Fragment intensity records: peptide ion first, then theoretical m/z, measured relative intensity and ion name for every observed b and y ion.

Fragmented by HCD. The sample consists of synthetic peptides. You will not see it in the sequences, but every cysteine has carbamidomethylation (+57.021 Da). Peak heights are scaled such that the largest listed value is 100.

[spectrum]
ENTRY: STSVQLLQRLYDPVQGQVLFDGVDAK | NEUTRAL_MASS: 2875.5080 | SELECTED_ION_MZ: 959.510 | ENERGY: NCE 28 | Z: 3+
m/z (Th), Abundance, Ion
147.113, 7.2, y1
189.087, 10.1, b2
218.150, 20.7, y2
276.119, 7.5, b3
333.177, 18.0, y3
375.187, 9.1, b4
376.185, 2.0, y7²⁺
432.245, 3.0, y4
489.267, 44.2, y5
503.246, 8.6, b5
507.291, 47.8, b9²⁺
563.833, 7.5, b10²⁺
604.294, 29.4, y6
616.330, 9.1, b6
638.830, 12.5, y12²⁺
645.364, 2.3, b11²⁺
702.878, 15.4, b12²⁺
729.414, 7.7, b7
736.891, 71.2, y14²⁺
751.362, 57.5, y7
794.404, 11.7, y15²⁺
800.938, 7.3, b14²⁺
857.473, 3.5, b8
864.446, 78.0, y8
864.968, 9.9, b15²⁺
893.478, 8.6, b16²⁺
957.508, 6.1, b17²⁺
963.515, 43.8, y9
1007.042, 7.1, b18²⁺
1010.529, 10.5, y18²⁺
1013.574, 17.7, b9
1074.558, 25.0, y19²⁺
1091.573, 12.5, y10
1126.658, 25.6, b10
1131.100, 29.2, y20²⁺
1148.595, 81.7, y11
1187.642, 17.8, y21²⁺
1251.671, 24.6, y22²⁺
1272.677, 2.5, b23²⁺
1276.653, 39.5, y12
1289.721, 44.6, b11
1301.205, 4.1, y23²⁺
1344.721, 4.8, y24²⁺
1375.722, 6.5, y13
1404.748, 100.0, b12
1472.774, 27.8, y14
1587.801, 12.4, y15
1600.869, 21.9, b14
1728.928, 3.5, b15

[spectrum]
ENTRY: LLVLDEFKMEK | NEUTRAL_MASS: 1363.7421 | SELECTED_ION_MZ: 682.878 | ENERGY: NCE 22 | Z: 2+
m/z (Th), Abundance, Ion
147.113, 5.2, y1
227.175, 33.7, b2
276.155, 3.0, y2
326.244, 19.8, b3
407.196, 5.0, y3
439.328, 4.3, b4
463.718, 0.4, y7²⁺
520.260, 5.1, y8²⁺
535.291, 1.9, y4
554.355, 3.2, b5
569.794, 42.6, y9²⁺
609.826, 0.7, b10²⁺
626.336, 10.7, y10²⁺
682.359, 100.0, y5
811.402, 5.7, y6
830.466, 1.5, b7
926.429, 15.9, y7
958.561, 1.5, b8
1039.513, 22.2, y8
1089.601, 1.4, b9
1138.581, 17.7, y9
1218.644, 4.8, b10
1251.665, 0.7, y10

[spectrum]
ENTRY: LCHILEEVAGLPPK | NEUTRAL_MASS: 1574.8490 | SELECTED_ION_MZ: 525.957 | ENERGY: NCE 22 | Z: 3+
m/z (Th), Abundance, Ion
147.113, 2.7, y1
171.113, 1.9, y3²⁺
244.166, 8.5, y2
291.684, 15.5, y6²⁺
319.178, 1.4, b5²⁺
341.218, 80.5, y3
383.699, 17.7, b6²⁺
405.740, 2.8, y8²⁺
411.181, 4.5, b3
448.221, 39.5, b7²⁺
454.302, 9.1, y4
470.261, 1.5, y9²⁺
497.755, 48.3, b8²⁺
511.324, 76.3, y5
524.265, 13.0, b4
526.803, 4.8, y10²⁺
533.273, 24.0, b9²⁺
561.784, 10.6, b10²⁺
582.361, 100.0, y6
618.326, 7.1, b11²⁺
637.349, 9.2, b5
651.874, 1.9, y12²⁺
681.429, 21.8, y7
731.890, 2.7, y13²⁺
766.392, 12.5, b6
810.472, 10.7, y8
895.434, 51.2, b7
939.515, 6.2, y9
994.503, 16.7, b8
1122.561, 9.6, b10

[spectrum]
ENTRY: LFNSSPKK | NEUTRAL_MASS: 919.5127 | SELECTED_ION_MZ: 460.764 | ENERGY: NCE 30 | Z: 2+
m/z (Th), Abundance, Ion
147.113, 58.6, y1
230.150, 9.1, y4²⁺
261.160, 17.4, b2
275.208, 2.7, y2
372.261, 24.1, y3
404.222, 10.8, y7²⁺
459.293, 8.3, y4
546.325, 17.8, y5
660.367, 100.0, y6
774.414, 7.5, b7
807.436, 43.3, y7

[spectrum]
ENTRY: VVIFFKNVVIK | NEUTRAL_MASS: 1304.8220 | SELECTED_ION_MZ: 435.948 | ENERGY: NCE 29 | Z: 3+
m/z (Th), Abundance, Ion
147.113, 31.8, y1
199.144, 34.3, b2
260.197, 24.9, y2
312.228, 3.7, b3
350.739, 3.4, y6²⁺
359.265, 4.7, y3
424.274, 18.4, y7²⁺
458.334, 4.4, y4
497.808, 76.3, y8²⁺
554.350, 100.0, y9²⁺
572.377, 21.1, y5
603.884, 36.5, y10²⁺
700.472, 25.2, y6
847.540, 54.6, y7
848.503, 39.6, b7
947.571, 4.9, b8
994.608, 38.2, y8

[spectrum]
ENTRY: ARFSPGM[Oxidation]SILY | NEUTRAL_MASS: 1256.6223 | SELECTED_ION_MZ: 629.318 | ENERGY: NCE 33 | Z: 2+
m/z (Th), Abundance, Ion
182.081, 68.8, y1
228.146, 4.5, b2
295.165, 59.1, y2
375.214, 2.2, b3
382.181, 43.5, b7²⁺
425.697, 41.1, b8²⁺
462.246, 31.8, b4
482.239, 8.3, b9²⁺
538.781, 2.5, b10²⁺
616.320, 30.8, b6
763.356, 36.7, b7
796.391, 3.6, y7
850.388, 100.0, b8
963.472, 98.1, b9
1076.556, 20.7, b10

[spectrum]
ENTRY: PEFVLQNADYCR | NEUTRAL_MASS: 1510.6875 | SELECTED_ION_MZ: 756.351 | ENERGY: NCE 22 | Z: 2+
m/z (Th), Abundance, Ion
175.119, 9.1, y1
227.103, 70.3, b2
335.150, 15.0, y2
374.171, 85.3, b3
463.693, 0.6, y7²⁺
473.239, 80.2, b4
498.213, 32.8, y3
520.235, 4.8, y8²⁺
569.769, 1.4, y9²⁺
586.324, 50.2, b5
613.240, 29.1, y4
643.303, 19.1, y10²⁺
684.277, 31.5, y5
707.825, 4.4, y11²⁺
714.382, 35.1, b6
798.320, 79.0, y6
828.425, 9.3, b7
899.462, 9.1, b8
926.378, 90.0, y7
1014.489, 12.5, b9
1039.463, 100.0, y8
1138.531, 32.0, y9
1177.552, 3.4, b10
1285.599, 44.2, y10
1337.583, 2.8, b11
1414.642, 5.5, y11

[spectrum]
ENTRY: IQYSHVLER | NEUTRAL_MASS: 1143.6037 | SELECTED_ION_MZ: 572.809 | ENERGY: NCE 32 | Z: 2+
m/z (Th), Abundance, Ion
175.119, 26.8, y1
242.150, 36.6, b2
304.162, 4.5, y2
327.190, 10.1, y5²⁺
370.706, 5.2, y6²⁺
417.246, 9.9, y3
452.238, 21.2, y7²⁺
516.267, 8.0, y8²⁺
516.314, 10.2, y4
653.373, 18.7, y5
740.405, 45.4, y6
903.468, 100.0, y7
1031.527, 12.2, y8

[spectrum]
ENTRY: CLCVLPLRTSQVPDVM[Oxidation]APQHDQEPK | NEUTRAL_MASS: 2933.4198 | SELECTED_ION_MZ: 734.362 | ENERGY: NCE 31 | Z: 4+
m/z (Th), Abundance, Ion
147.113, 24.7, y1
187.108, 8.5, y3²⁺
244.166, 85.4, y2
274.122, 87.0, b2
434.153, 61.0, b3
489.736, 53.4, y8²⁺
501.267, 19.2, y4
503.233, 15.5, y13³⁺
525.254, 17.2, y9²⁺
533.221, 24.4, b4
598.772, 9.8, y10²⁺
616.294, 18.1, y5
646.305, 20.6, b5
648.306, 34.8, y11²⁺
664.844, 14.0, b11²⁺
753.353, 19.4, y6
754.346, 97.3, y13²⁺
763.715, 79.7, y20³⁺
801.409, 77.9, y21³⁺
803.880, 8.4, y14²⁺
834.432, 43.2, y22³⁺
887.776, 100.0, y23³⁺
943.470, 12.0, b16²⁺
978.464, 69.3, y8
1049.501, 17.3, y9
1196.536, 11.6, y10
1507.685, 8.3, y13

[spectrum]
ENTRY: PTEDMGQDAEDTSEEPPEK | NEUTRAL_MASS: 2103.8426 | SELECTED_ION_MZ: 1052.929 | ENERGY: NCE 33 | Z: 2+
m/z (Th), Abundance, Ion
199.108, 4.5, b2
328.150, 3.9, b3
373.208, 17.8, y3
443.177, 29.6, b4
470.261, 100.0, y4
574.218, 8.3, b5
599.304, 10.3, y5
728.346, 2.3, y6
759.298, 3.5, b7
815.378, 3.0, y7
874.325, 7.5, b8
916.426, 9.5, y8
1031.453, 10.8, y9
1074.404, 3.0, b10
1160.495, 9.4, y10
1189.431, 2.9, b11
1231.532, 10.4, y11
1346.559, 12.4, y12
1474.618, 2.5, y13
1531.639, 9.6, y14

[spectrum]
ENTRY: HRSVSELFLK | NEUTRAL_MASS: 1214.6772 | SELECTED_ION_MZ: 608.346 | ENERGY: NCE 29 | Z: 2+
m/z (Th), Abundance, Ion
147.113, 100.0, y1
260.197, 54.2, y2
348.675, 10.2, b6²⁺
405.217, 53.3, b7²⁺
478.751, 71.1, b8²⁺
535.293, 33.3, b9²⁺
696.342, 25.8, b6
809.426, 41.5, b7
956.495, 91.3, b8
1069.579, 38.4, b9

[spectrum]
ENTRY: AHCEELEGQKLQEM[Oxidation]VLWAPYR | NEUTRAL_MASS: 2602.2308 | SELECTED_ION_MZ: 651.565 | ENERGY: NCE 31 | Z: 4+
m/z (Th), Abundance, Ion
175.119, 7.8, y1
209.103, 15.6, b2
218.121, 4.6, y3²⁺
253.640, 2.1, y4²⁺
314.113, 1.3, b5²⁺
346.679, 3.5, y5²⁺
369.134, 4.4, b3
370.655, 2.2, b6²⁺
403.221, 1.7, y6²⁺
435.177, 3.5, b7²⁺
435.235, 33.4, y3
463.687, 0.7, b8²⁺
498.177, 4.0, b4
506.272, 40.3, y4
518.240, 3.7, b13³⁺
527.717, 0.8, b9²⁺
567.252, 6.5, b14³⁺
591.764, 1.4, b10²⁺
627.219, 15.0, b5
648.306, 4.7, b11²⁺
692.352, 100.0, y5
699.996, 2.4, b17³⁺
712.335, 9.7, b12²⁺
740.303, 12.4, b6
775.413, 1.6, y12²⁺
776.857, 16.1, b13²⁺
805.436, 17.6, y6
850.374, 21.8, b14²⁺
869.346, 9.9, b7
899.909, 11.0, b15²⁺
904.504, 4.0, y7
926.367, 1.8, b8
932.475, 1.7, y15²⁺
956.451, 3.5, b16²⁺
1054.426, 6.0, b9
1182.521, 0.9, b10
1295.605, 0.9, b11

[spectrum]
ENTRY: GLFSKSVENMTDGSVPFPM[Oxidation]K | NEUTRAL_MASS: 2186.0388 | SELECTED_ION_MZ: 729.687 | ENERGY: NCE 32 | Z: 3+
m/z (Th), Abundance, Ion
147.113, 13.0, y1
171.113, 12.9, b2
294.148, 5.1, y2
318.165, 3.3, y5²⁺
391.201, 100.0, y3
481.751, 3.5, b9²⁺
538.269, 5.6, y4
597.795, 4.8, b11²⁺
620.340, 2.9, b6
635.322, 89.7, y5
719.409, 3.0, b7
734.391, 11.3, y6
821.423, 3.0, y7
848.451, 12.8, b8
878.444, 12.6, y8
962.494, 24.6, b9
993.471, 16.5, y9
1093.535, 5.2, b10
1094.519, 15.2, y10

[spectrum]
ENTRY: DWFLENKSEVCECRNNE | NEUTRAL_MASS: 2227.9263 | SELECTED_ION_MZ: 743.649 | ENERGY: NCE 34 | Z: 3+
m/z (Th), Abundance, Ion
148.060, 19.4, y1
262.103, 2.2, y2
302.114, 100.0, b2
449.182, 18.2, b3
532.247, 8.5, y4
562.266, 3.5, b4
692.278, 26.5, y5
712.798, 4.0, y11²⁺
769.820, 10.2, y12²⁺
821.321, 21.4, y6
834.341, 10.9, y13²⁺
890.883, 13.0, y14²⁺
964.417, 10.7, y15²⁺
981.351, 41.6, y7
1020.479, 3.1, b8
1080.420, 16.5, y8
1149.521, 6.5, b9
1209.462, 11.9, y9
1296.494, 20.3, y10
1538.632, 2.8, y12